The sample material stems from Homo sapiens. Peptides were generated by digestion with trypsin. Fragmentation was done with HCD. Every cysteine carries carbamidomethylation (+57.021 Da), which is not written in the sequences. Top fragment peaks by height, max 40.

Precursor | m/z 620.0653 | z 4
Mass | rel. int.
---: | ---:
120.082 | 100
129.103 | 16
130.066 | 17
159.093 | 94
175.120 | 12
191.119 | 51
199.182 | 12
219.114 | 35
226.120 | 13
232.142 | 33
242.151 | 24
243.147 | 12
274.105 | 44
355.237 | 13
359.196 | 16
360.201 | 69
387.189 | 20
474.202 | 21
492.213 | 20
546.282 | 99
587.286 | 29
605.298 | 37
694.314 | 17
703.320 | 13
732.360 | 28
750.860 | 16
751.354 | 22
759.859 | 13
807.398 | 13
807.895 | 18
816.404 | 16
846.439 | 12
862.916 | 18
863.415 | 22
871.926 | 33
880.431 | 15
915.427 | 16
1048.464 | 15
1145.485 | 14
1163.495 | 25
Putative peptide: FATGDIIQIINKDDSNWWQGR, probability 99%
Mods: none
Chemical formula: C111H165N31O34
Bond coverage: 14 of 20
Protein: 55 kDa erythrocyte membrane protein (MPP1, Q00013)
Neutral mass: 2476.232 Da
Residues the ladder does not order: F1-A2, T3-D5, N11-K12, D14-N16
Fragment annotation: 120.082 F immonium, 546.282 y4, 159.093 W immonium, 360.201 y3, 191.119 a2, 274.105 TGD internal, 605.298 b6, 219.114 b2, 871.926 y14-NH3^2, 232.142 y2, 587.286 y14^3, 732.360 y5, 1163.495 y9, 242.151 IQ internal, 751.354 y12-NH3^2, 474.202 b5-H2O, 492.213 b5, 387.189 TGDI internal, 807.895 y13-H2O^2 iso1, 694.314 y11-H2O^2, 915.427 y7-H2O, 816.404 y13^2, 750.860 y12-H2O^2, 1048.464 y8, 880.431 y14^2, 1145.485 y9-H2O, 759.859 y12^2, 703.320 y11^2, 807.398 y13-H2O^2, 355.237 IIQ internal, 243.147 NK internal, 175.120 y1, 846.439 b8